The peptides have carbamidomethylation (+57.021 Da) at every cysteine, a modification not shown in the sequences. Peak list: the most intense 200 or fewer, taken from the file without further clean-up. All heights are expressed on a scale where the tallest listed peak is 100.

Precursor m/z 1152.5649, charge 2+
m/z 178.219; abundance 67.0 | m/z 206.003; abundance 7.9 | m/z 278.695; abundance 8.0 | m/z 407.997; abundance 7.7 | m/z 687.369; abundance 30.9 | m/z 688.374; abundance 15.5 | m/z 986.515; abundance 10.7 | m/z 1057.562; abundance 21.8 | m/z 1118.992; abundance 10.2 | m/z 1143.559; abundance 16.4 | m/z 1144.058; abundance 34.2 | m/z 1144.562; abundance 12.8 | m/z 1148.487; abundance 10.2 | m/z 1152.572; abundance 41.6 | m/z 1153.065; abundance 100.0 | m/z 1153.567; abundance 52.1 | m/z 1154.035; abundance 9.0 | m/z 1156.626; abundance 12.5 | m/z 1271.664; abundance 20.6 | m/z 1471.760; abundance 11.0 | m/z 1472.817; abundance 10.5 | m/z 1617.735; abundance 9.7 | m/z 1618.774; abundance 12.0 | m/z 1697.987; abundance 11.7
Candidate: ESKEEETSIDVAGK[GG]PNEVTK (highly likely)
Mods: a diglycine remnant of ubiquitin on K14; Calculated mass: 2303.1129 Da; Intensity explained: 38%; Cleavages seen: 6 of 19; From protein: Monocarboxylate transporter 1 (SLC16A1, P53985); Residues: 460-479; Organism: Homo sapiens; Observed mass: 2303.115 Da; Residues the ladder does not order: E1-T7, S8-I9, G13-K14, P15-K20
Interpreted peaks:
687.369: y6
688.374: y6 M+1
986.515: y8
1057.562: y9
1143.559: p-H2O++
1144.058: p-NH3++
1144.562: p-NH3++ M+1
1148.487: b10
1156.626: y10
1271.664: y11
1471.760: y13
1617.735: b14

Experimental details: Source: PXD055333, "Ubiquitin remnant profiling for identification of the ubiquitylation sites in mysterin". The analysed material came from Homo sapiens. The sample: strain: HEK293T; material: cells; genotype: mysterin ATPase mutant (K2426A/K2775A) overexpression; extract: K-ε-GG ubiquitin remnant peptide enrichment. Enzyme: trypsin. Instrument: Orbitrap Fusion Lumos; fragmentation: HCD.